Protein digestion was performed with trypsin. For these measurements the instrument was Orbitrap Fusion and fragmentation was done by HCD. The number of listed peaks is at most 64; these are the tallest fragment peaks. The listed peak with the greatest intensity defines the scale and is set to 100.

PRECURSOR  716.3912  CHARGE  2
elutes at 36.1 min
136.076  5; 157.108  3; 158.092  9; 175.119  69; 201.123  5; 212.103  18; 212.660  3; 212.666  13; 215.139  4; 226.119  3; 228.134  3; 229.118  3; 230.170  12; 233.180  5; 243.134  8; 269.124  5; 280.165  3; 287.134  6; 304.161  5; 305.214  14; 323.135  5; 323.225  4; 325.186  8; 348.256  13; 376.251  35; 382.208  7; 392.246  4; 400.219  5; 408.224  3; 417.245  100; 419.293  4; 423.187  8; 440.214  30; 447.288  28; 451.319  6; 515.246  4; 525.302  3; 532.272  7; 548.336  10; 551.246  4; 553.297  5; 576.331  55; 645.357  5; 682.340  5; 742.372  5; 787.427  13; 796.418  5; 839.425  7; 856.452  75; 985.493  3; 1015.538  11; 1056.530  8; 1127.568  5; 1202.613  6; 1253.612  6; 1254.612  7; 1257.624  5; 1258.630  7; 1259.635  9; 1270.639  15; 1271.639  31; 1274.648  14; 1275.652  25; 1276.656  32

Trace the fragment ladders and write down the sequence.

For the precursor at m/z 716.3912 in charge state 2+, the neutral mass is 1430.768 Da.

Here is the y series, read from the C-terminus and starting from water plus a proton (19.018):
y1 175.119: +156.101 = R
y2 304.161: +129.042 = E
y3 417.245: +113.084 = L/I
y4 532.272: +115.027 = D
y5 645.357: +113.085 = L/I
y7 856.452: +211.095 = possibly N + P
y8 985.493: +129.041 = E
y9 1056.530: +71.037 = A
The last y ion falls 375.25 short of MH+, which corresponds to A with the terminal +304.21

b-ion series, N-terminus onward, starting at 1.007 (a proton):
b1 376.251: +375.244 = A with the terminal +304.21
b2 447.288: +71.037 = A
b3 576.331: +129.043 = E
b5 787.427: +211.096 = possibly N + P
b7 1015.538: +228.111 = possibly D + L/I, or E + V, or M + P
From the last b ion to the whole peptide (MH+ - H2O): 398.23 = unidentified residues

From these steps alone: (+304.21)-AAE[gap 211.096]LDLER. Any L could be I.

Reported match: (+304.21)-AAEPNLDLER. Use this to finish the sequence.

PN weighs 211.096, for the gap of 211.096.
Calculated mass 1430.769 Da; observed 1430.768 Da.

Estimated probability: 99%
Identified fragments: [(175.119, "y1 +R"), (304.161, "y2 +E"), (417.245, "y3 +L"), (532.272, "y4 +D"), (645.357, "y5 +L"), (856.452, "y7 +PN"), (985.493, "y8 +E"), (1056.530, "y9 +A"), (376.251, "b1 +(+304.21)-A"), (447.288, "b2 +A"), (576.331, "b3 +E"), (787.427, "b5 +PN"), (1015.538, "b7 +LD"), (157.108, "y1-H2O"), (158.092, "y1-NH3"), (287.134, "y2-NH3"), (400.219, "y3-NH3"), (515.246, "y4-NH3"), (742.372, "y6-NH3"), (839.425, "y7-NH3"), (348.256, "a1"), (419.293, "a2"), (548.336, "a3"), (201.123, "int LD-CO"), (212.103, "int PN"), (215.139, "int LE-CO"), (228.134, "int NL"), (229.118, "int LD"), (243.134, "int LE"), (325.186, "int PNL"), (440.214, "int PNLD"), (553.297, "int PNLDL"), (682.340, "int PNLDLE"), (305.214, "tag ion")]